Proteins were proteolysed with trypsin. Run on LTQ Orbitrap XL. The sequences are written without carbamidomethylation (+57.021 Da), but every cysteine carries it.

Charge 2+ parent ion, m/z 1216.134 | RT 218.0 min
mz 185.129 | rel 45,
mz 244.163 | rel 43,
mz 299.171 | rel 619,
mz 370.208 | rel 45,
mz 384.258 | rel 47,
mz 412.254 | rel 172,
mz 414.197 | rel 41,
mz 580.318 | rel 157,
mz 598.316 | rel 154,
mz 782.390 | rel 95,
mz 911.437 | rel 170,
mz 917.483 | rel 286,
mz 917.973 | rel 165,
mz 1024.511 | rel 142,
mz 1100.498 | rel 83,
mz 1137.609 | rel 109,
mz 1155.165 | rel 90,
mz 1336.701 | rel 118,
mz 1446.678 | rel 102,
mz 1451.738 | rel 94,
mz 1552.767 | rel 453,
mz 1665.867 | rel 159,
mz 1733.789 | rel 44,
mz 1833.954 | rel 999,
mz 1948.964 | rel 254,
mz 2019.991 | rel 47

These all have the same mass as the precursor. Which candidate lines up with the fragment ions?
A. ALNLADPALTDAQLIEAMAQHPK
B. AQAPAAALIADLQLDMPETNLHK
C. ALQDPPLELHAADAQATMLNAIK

A, sequence ALNLADPALTDAQLIEAMAQHPK.

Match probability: 99%
Interpreted peaks: 244.163 = y2, 580.318 = y5, 782.390 = y7, 911.437 = y8, 1024.511 = y9, 1137.609 = y10, 1336.701 = y12, 1451.738 = y13, 1552.767 = y14, 1665.867 = y15, 1833.954 = y17, 917.483 = y17++, 1948.964 = y18, 2019.991 = y19, 185.129 = b2, 299.171 = b3, 412.254 = b4, 598.316 = b6, 384.258 = a4, 414.197 = int. NLAD